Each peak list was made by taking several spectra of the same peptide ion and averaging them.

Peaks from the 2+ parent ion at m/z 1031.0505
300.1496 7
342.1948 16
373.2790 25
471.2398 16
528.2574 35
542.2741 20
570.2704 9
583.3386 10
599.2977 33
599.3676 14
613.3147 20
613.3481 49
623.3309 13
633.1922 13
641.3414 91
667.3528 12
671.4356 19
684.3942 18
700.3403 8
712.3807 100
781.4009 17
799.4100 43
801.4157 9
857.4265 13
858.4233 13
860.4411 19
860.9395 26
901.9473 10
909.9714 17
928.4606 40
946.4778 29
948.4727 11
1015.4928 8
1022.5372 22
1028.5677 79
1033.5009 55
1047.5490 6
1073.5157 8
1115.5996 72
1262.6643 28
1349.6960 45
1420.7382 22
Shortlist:
1. LEVEGLASFSPMEQAVLLK: 0.99
Theoretical neutral mass: 2060.0864 Da
Intensity explained: 80%
Order taken from the database: L1-E2, P11-E13, Q14-V16, L17-K19
Ions assigned:
373.28	y3
671.44	y6
1028.57	y9
1115.60	y10
1262.66	y11
1349.70	y12
1420.74	y13
860.44	y16++
909.97	y17++
342.19	b3
471.24	b4
528.26	b5
641.34	b6
712.38	b7
799.41	b8
946.48	b9
1033.50	b10
623.33	b6-H2O
781.40	b8-H2O
928.46	b9-H2O
1015.49	b10-H2O
613.35	a6
1022.54	prec-NH3++
300.15	int(EGL)
860.94	y16++ isotope

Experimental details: The specimen is from Zea mays. Fragmentation | CID.